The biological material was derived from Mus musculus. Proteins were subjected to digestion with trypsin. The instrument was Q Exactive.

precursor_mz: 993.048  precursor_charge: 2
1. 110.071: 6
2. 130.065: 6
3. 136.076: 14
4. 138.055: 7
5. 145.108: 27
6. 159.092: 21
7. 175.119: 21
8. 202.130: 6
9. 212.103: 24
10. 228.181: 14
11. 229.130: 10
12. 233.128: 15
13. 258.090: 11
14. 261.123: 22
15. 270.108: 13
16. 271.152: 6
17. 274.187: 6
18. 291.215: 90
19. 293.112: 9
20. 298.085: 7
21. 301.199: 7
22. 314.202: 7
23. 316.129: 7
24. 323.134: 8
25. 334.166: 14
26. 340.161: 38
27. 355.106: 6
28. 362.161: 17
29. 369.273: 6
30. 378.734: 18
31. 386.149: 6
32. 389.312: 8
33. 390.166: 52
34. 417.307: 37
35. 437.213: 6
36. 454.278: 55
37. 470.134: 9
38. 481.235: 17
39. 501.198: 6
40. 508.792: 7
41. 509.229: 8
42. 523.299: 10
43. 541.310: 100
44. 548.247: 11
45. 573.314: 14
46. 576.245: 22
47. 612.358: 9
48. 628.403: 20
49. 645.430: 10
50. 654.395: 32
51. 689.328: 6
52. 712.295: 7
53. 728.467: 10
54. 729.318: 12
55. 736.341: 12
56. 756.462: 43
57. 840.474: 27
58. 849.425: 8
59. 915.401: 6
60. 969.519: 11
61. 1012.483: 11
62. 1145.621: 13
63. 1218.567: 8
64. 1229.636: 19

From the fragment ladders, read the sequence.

Precursor: m/z 993.048; charge: 2+; neutral mass: 1984.081 Da.

y ladder, starting at 19.018 for water plus a proton, read from the C-terminus:
y1 291.215: +272.197 = K(+144.10)
y2 454.278: +163.063 = Y
y3 541.310: +87.032 = S
y4 654.395: +113.085 = L/I
y5 840.474: +186.079 = W
y6 969.519: +129.045 = E
y8 1229.636: +260.117 = a mass that would fit L/I + M(+15.99), or P + Y
Subtract the last y ion from the whole peptide (MH+): 755.45 = an open gap

b ions: N-terminus first, starting mass one proton (1.007):
b1 417.307: +416.300 = K(+144.10) with the terminal +144.10
b3 628.403: +211.096 = a mass that would fit N + P
b4 756.462: +128.059 = Q
b? 1145.621: +389.159 = an open gap

From these steps alone: (itraq4)-K(itraq4)[211.096 Da]Q[260.117 Da]EWLSYK(itraq4). I and L are not distinguished.

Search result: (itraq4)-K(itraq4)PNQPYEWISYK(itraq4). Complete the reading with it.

PN weighs 211.096, for the gap of 211.096.
PY weighs 260.116, for the gap of 260.117.
Total: 1984.078 Da calculated, 1984.081 Da from the precursor.

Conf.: 0.99
Peaks accounted for:
m/z 291.215: y1
m/z 454.278: y2
m/z 541.310: y3
m/z 654.395: y4
m/z 840.474: y5
m/z 969.519: y6
m/z 1229.636: y8
m/z 417.307: b1
m/z 628.403: b3
m/z 756.462: b4
m/z 508.792: b6^2+
m/z 1145.621: b7
m/z 573.314: b7^2+
m/z 274.187: y1-NH3
m/z 523.299: y3-H2O
m/z 389.312: a1
m/z 728.467: a4
m/z 212.103: PN internal
m/z 233.128: PY-CO internal
m/z 261.123: PY internal
m/z 293.112: YE internal
m/z 316.129: EW internal
m/z 340.161: PNQ internal
m/z 390.166: PYE internal
m/z 437.213: PNQP internal
m/z 576.245: PYEW internal
m/z 689.328: PYEWI internal
m/z 729.318: PNQPYE internal
m/z 136.076: imm(Y)
m/z 159.092: imm(W)
m/z 145.108: cleaved tag